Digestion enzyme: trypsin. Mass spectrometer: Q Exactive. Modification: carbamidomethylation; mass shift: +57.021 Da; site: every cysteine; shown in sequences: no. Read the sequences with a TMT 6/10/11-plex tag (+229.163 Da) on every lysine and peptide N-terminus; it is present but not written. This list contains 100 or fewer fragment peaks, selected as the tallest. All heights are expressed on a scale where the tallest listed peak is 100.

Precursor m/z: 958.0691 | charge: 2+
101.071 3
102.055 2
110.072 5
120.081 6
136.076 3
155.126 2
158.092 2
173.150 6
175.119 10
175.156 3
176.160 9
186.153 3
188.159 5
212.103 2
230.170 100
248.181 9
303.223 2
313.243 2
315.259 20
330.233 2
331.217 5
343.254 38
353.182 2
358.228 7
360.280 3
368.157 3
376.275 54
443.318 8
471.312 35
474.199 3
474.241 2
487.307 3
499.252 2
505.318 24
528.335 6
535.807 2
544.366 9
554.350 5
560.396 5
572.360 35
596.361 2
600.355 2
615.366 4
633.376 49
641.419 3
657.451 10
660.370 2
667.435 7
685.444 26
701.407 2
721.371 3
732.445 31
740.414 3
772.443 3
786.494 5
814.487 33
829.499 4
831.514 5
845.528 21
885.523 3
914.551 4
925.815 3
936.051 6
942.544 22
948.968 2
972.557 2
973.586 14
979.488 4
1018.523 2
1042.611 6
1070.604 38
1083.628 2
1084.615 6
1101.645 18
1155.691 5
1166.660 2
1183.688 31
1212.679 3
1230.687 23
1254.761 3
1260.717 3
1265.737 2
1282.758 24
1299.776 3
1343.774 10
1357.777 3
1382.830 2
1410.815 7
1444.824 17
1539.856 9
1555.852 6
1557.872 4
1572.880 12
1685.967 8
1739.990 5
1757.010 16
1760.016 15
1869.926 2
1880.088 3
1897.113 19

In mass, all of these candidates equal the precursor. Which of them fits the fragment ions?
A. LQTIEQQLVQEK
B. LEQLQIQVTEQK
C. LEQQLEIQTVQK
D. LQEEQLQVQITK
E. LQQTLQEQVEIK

Option A.

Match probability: 0.99
Fragment matches:
  101.071 immonium Q
  102.055 immonium E
  230.170 tag ion
  315.259 a1
  343.254 b1
  376.275 y1
  443.318 a2
  471.312 b2
  487.307 y2-H2O
  499.252 internal IEQQ
  505.318 y2
  544.366 a3
  554.350 b3-H2O
  572.360 b3
  615.366 y3-H2O
  633.376 y3
  657.451 a4
  667.435 b4-H2O
  685.444 b4
  732.445 y4
  786.494 a5
  814.487 b5
  845.528 y5
  914.551 a6
  942.544 b6
  973.586 y6
  1042.611 a7
  1070.604 b7
  1083.628 y7-H2O
  1084.615 y7-NH3
  1101.645 y7
  1155.691 a8
  1166.660 b8-NH3
  1183.688 b8
  1212.679 y8-H2O
  1230.687 y8
  1254.761 a9
  1265.737 b9-NH3
  1282.758 b9
  1343.774 y9
  1410.815 b10
  1444.824 y10
  1539.856 b11
  1555.852 y11-NH3
  1572.880 y11